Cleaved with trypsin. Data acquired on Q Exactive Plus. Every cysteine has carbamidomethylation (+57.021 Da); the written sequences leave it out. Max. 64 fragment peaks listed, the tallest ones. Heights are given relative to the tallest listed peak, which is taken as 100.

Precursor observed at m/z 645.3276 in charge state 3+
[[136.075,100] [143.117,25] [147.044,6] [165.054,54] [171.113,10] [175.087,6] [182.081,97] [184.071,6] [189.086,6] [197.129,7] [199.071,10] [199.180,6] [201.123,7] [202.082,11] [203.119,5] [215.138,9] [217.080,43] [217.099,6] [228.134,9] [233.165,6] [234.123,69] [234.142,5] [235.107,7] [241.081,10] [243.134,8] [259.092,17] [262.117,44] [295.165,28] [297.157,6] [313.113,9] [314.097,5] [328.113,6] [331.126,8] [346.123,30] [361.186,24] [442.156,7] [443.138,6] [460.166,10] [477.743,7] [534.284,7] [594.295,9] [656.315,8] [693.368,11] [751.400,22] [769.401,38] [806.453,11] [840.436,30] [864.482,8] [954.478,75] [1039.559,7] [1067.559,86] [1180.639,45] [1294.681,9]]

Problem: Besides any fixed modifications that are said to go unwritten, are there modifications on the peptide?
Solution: None to report.

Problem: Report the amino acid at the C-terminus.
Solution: Tyrosine (Y)

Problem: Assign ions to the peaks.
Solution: {"136.075": "Imm-Y", "182.081": "y1", "1067.559": "b10", "954.478": "b9", "234.123": "a2", "1180.639": "b11", "262.117": "b2", "217.080": "int. SE", "769.401": "b7", "840.436": "b8", "346.123": "int. SEE", "295.165": "y2", "143.117": "int. VA-CO", "361.186": "b3", "259.092": "int. EE", "202.082": "int. NS", "171.113": "int. VA", "241.081": "int. EE-H2O", "199.071": "int. SE-H2O", "460.166": "int. NSEE", "215.138": "int. EL-CO", "228.134": "int. NI", "1294.681": "b12", "313.113": "int. NSE-H2O", "331.126": "int. NSE", "656.315": "b6", "243.134": "int. EL", "534.284": "b10++", "477.743": "b9++", "184.071": "int. NS-H2O", "328.113": "int. SEE-H2O", "189.086": "int. SE-CO"}

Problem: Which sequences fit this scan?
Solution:
1. NFVASHIANILNSEELY | very high

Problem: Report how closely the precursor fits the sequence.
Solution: The deviation from the calculated m/z of 645.3267 is +1.5 ppm.

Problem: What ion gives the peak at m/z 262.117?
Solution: m/z 262.117 is b2: the first 2 residues (NF), charge 1+.